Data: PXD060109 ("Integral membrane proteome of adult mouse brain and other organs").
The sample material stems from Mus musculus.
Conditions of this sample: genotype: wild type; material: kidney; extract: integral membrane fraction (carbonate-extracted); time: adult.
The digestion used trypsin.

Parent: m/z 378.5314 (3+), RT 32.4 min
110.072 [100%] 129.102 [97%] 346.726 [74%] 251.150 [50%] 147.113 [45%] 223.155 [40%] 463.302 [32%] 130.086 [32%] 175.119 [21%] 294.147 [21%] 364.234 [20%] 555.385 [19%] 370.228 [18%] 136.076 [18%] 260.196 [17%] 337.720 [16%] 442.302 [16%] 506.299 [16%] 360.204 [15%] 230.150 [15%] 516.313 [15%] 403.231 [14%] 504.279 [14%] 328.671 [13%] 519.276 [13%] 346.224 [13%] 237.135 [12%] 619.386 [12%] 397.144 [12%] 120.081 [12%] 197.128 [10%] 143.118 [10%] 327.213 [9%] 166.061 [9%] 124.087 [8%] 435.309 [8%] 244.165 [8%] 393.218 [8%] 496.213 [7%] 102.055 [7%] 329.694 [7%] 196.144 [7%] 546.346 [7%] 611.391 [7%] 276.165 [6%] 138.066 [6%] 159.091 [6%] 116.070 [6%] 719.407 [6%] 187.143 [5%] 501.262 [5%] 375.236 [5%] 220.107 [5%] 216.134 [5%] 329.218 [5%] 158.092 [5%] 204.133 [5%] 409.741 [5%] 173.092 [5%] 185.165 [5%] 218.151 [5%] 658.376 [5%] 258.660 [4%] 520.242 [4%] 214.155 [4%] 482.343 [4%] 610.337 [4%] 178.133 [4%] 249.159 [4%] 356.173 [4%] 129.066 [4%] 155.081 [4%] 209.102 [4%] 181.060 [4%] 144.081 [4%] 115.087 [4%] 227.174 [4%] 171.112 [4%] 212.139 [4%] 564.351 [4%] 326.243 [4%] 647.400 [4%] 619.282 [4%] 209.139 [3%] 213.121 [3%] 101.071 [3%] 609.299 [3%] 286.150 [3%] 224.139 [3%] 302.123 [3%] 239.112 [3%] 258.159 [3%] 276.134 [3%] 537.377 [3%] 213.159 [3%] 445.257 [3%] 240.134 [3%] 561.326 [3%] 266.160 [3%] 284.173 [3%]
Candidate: EDAVSKEVTR
Probability correct: 0.90
Modifications: none
Precursor error: -0.0 ppm
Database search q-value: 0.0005
Order not fixed by the main ion series: E1-D2, S5-K6
Matched peaks: y1 at 175.119, y2 at 276.165, y3 at 375.236, y4 at 504.279, y6 at 719.407, y6 2+ at 360.204, y7 2+ at 409.741, y8 2+ at 445.257, y1-NH3 at 158.092, y2-H2O at 258.159, a1 at 102.055